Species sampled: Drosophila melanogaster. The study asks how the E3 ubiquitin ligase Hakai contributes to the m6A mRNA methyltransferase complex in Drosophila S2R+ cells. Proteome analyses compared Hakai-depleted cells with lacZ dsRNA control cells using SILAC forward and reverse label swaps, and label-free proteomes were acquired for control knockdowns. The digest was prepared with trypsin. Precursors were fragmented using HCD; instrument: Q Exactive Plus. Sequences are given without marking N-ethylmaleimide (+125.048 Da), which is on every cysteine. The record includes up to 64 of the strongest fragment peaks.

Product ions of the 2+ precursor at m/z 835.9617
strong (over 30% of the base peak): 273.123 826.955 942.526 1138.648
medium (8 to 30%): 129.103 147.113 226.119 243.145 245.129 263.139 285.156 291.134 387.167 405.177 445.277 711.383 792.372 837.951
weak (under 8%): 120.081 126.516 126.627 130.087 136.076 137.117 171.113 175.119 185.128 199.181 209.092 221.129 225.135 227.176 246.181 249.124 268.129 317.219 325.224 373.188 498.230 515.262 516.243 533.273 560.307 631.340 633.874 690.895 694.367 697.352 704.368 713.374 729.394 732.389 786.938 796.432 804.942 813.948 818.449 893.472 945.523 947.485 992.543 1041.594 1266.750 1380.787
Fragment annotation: {"y1+ +K": 147.113, "y2+ +V": 246.181, "y3+ +A": 317.219, "y4+ +Q": 445.277, "y5+ +D": 560.307, "y6+ +A": 631.340, "y7+ +T": 732.389, "y9+ +PI": 942.526, "y10+ +V": 1041.594, "y11+ +P": 1138.648, "y12+ +K": 1266.750, "y12++": 633.874, "y13+ +N": 1380.787, "y13++": 690.895, "b2+ +[Acetyl]-TF": 291.134, "b3+ +N": 405.177, "b4+ +K": 533.273, "b6+ +PV": 729.394, "b13++": 713.374, "y1-H2O+": 129.103, "y1-NH3+": 130.087, "b2-H2O+": 273.123, "b3-H2O+": 387.167, "b4-H2O+": 515.262, "b4-NH3+": 516.243, "b6-H2O+": 711.383, "b13-H2O++": 704.368, "a2+": 263.139, "precursor-H2O++": 826.955, "int. AV": 171.113, "int. NK": 243.145, "int. KPV": 325.224, "F immonium": 120.081}
Possible identities:
  [Acetyl]-TFNKPVPITADQAVK, medium